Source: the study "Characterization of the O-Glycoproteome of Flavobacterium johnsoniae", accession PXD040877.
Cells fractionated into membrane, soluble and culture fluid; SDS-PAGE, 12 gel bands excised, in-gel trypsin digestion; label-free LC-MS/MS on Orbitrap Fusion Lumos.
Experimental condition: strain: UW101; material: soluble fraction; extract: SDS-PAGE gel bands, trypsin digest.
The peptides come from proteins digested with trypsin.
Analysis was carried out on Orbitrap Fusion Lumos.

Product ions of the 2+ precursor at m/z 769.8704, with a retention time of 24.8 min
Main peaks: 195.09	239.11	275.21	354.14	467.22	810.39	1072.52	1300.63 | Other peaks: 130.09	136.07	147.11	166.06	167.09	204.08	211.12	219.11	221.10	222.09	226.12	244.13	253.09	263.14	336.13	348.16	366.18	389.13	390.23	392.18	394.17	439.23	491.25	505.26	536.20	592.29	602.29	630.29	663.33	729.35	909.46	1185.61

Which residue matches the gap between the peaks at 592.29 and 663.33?
A residue mass of 71.04, that of alanine (A), matches the observed gap of 71.04.

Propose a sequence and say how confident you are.
1. THDIYVFASDDKK: 0.99

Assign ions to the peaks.
  130.09 y1-NH3
  136.07 Imm-Y
  147.11 y1
  211.12 a2
  219.11 int FA
  221.10 b2-H2O
  239.11 b2
  244.13 int DK
  253.09 int HD
  263.14 int YV
  275.21 y2
  336.13 b3-H2O
  354.14 b3
  366.18 int HDI
  389.13 int ASDD
  390.23 y3
  392.18 int DIY
  439.23 a4
  467.22 b4
  491.25 int DIYV
  505.26 y4
  592.29 y5
  602.29 a5
  630.29 b5
  663.33 y6
  729.35 b6
  810.39 y7
  909.46 y8
  1072.52 y9
  1185.61 y10
  1300.63 y11

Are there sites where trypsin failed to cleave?
1: after K12.

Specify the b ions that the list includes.
b2, b3, b4, b5 and b6.

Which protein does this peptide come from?
Uncharacterized protein (Fjoh_0865, A5FLM0), residues 46 to 58.

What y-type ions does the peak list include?
y1, y2, y3, y4, y5, y6, y7, y8, y9, y10 and y11.